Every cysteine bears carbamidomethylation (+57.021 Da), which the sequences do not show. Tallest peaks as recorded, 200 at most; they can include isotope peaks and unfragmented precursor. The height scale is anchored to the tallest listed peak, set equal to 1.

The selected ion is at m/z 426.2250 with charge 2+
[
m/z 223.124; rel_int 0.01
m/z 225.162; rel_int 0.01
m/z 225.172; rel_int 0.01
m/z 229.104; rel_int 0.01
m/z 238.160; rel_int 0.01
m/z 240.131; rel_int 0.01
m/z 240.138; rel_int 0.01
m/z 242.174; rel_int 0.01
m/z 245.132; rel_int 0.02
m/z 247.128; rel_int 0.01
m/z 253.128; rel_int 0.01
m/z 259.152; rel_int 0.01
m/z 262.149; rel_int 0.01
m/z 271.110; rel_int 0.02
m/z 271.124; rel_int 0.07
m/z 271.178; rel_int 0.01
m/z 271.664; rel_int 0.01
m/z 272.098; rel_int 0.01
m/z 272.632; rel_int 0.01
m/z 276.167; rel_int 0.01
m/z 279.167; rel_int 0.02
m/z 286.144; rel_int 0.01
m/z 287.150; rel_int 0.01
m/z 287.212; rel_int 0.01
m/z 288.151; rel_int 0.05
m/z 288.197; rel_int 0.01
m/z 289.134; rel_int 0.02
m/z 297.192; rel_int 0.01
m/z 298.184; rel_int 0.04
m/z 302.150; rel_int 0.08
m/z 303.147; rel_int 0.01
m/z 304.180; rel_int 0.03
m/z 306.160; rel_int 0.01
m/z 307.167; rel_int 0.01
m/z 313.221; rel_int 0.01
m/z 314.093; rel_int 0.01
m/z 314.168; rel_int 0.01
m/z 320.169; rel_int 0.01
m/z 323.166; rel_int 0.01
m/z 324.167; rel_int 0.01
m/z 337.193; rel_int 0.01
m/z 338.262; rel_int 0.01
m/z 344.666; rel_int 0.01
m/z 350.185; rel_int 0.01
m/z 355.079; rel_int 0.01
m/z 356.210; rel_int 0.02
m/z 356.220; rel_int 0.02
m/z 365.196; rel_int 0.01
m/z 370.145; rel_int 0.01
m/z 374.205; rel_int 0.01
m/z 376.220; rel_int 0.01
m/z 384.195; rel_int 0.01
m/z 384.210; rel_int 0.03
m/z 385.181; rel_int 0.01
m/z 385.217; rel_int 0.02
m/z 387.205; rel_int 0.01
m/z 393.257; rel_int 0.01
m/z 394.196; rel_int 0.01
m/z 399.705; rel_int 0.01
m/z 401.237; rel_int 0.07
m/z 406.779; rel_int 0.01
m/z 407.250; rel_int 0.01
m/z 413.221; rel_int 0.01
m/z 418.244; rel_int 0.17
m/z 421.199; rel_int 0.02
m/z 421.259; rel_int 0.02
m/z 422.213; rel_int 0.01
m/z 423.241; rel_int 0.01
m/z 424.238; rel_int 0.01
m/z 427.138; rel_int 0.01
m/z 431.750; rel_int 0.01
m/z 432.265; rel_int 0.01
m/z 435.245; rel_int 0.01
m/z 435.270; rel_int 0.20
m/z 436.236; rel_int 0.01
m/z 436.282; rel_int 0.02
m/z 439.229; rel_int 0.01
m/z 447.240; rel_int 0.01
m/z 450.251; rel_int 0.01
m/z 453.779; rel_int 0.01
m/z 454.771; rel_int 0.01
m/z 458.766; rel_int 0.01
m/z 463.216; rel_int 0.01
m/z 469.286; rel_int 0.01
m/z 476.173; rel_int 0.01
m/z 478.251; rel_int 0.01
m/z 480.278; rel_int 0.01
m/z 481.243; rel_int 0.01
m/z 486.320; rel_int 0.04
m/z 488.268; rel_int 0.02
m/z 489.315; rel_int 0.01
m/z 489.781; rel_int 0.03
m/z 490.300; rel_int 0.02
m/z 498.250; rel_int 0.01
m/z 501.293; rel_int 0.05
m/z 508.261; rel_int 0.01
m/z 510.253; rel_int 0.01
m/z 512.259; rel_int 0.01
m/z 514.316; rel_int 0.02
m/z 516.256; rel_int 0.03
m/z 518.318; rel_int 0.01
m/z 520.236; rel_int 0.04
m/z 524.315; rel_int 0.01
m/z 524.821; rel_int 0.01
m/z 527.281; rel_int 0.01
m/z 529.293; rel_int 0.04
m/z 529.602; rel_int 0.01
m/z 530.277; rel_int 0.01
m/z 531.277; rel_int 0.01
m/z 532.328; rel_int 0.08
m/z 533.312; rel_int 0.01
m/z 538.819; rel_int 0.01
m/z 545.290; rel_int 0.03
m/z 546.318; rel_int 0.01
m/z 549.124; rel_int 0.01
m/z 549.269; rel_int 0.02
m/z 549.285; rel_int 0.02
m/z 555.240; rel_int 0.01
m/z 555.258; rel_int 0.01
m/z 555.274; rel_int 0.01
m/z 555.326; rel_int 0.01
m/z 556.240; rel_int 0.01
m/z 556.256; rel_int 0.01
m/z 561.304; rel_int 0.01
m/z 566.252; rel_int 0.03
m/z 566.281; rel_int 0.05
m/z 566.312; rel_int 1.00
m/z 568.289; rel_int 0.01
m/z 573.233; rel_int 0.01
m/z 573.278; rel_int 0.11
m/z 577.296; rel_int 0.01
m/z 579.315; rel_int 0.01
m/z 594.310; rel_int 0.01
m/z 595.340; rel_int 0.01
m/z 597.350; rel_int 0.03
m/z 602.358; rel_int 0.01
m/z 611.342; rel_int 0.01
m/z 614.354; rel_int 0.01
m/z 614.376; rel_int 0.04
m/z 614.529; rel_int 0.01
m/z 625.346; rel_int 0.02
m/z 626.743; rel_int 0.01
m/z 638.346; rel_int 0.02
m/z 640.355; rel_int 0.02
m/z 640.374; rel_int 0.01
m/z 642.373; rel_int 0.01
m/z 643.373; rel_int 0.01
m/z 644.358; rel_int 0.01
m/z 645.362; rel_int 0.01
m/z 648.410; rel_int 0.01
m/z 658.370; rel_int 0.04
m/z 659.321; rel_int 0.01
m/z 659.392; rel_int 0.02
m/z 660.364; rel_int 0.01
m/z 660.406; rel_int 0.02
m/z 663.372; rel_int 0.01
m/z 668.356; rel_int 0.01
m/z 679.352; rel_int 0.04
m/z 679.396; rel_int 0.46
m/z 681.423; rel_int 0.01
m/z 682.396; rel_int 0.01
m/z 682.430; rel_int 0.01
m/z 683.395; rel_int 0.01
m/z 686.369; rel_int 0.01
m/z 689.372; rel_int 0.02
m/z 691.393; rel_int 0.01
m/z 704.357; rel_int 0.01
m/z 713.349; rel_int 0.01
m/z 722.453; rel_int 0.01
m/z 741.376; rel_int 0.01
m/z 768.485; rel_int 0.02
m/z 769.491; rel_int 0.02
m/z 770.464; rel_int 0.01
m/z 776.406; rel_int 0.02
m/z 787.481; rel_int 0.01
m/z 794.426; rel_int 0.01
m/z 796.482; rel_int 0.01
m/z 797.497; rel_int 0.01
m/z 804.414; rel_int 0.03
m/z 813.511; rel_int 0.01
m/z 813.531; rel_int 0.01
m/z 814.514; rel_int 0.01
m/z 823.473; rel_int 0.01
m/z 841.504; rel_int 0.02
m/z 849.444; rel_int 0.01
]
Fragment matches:
279.17	y2 +LF
435.27	y3 +R
566.31	y4 +M
679.40	y5 +L
794.43	y6 +D
286.14	b3 +GDL
573.28	b5 +MR
287.15	b5++
686.37	b6 +L
418.24	y3-NH3
549.29	y4-NH3
776.41	y6-H2O
555.27	b5-H2O
668.36	b6-H2O
545.29	a5
658.37	a6
245.13	int(LM)
288.15	int(MR)
514.32	int(LMRL)
516.26	int(DLMR)
Plausible peptides:
* GDLMRLF | 99%
Molecular formula: C38H62N10O10S
Calculated mass: 850.4371 Da
Error: -1.9 ppm
Share of listed intensity explained: 51%
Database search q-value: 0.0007
Observed mass: 850.435 Da
Order not shown by the fragments: none

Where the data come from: Species of origin: Arabidopsis thaliana. The study maps in vitro phosphorylation sites of the Arabidopsis phosphatase BSU1 (Kelch domain, phosphatase domain and full-length protein) expressed in baculovirus-infected insect cells. The proteins were analysed alone (control) or after incubation with the GSK3 kinase BIN2 expressed in E. coli, with ATP and MgCl2. Digestion was done with chymotrypsin.